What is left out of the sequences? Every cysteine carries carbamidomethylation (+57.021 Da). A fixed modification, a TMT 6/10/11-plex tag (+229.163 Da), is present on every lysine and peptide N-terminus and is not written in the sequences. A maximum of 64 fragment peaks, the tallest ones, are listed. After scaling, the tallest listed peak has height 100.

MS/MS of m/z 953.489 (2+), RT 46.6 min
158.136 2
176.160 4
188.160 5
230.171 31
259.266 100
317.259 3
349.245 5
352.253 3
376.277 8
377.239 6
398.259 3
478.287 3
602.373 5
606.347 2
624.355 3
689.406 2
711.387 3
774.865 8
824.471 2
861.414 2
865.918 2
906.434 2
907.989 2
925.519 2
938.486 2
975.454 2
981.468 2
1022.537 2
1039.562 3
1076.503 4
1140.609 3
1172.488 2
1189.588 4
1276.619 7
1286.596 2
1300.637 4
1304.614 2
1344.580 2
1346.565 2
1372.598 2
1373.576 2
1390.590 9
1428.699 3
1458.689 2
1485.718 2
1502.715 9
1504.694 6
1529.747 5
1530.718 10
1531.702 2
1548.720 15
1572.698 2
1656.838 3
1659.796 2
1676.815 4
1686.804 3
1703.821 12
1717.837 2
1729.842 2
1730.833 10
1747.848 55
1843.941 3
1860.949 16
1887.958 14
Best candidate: FTQCTNTISPEK plus a sodium ion in place of a proton (+21.982 Da), site not determined
Confidence: 40%
Close rivals: none of these (60%)
Observed mass: 1904.963 Da
Marked peaks: 230.171 whole tag | 349.245 a1 | 376.277 y1 | 377.239 b1 | 478.287 b2 | 606.347 b3 | 624.355 y3 | 711.387 y4 | 824.471 y5 | 925.519 y6 | 981.468 b6 | 1022.537 y7-NH3 | 1039.562 y7 | 1140.609 y8 | 1300.637 y9 | 1428.699 y10 | 1502.715 a11 | 1529.747 y11 | 1530.718 b11

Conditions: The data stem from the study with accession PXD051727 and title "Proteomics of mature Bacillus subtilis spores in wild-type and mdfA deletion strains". organism=Bacillus subtilis PY79. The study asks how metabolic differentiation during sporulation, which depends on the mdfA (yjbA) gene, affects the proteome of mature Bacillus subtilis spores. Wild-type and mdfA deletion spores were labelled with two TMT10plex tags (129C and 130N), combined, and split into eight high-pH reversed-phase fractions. Experimental condition: strain: PY79; material: mature spores; extract: high pH reversed-phase peptide fraction; fraction: 5. Peptides were generated by digestion with trypsin. Instrument used: Orbitrap Fusion.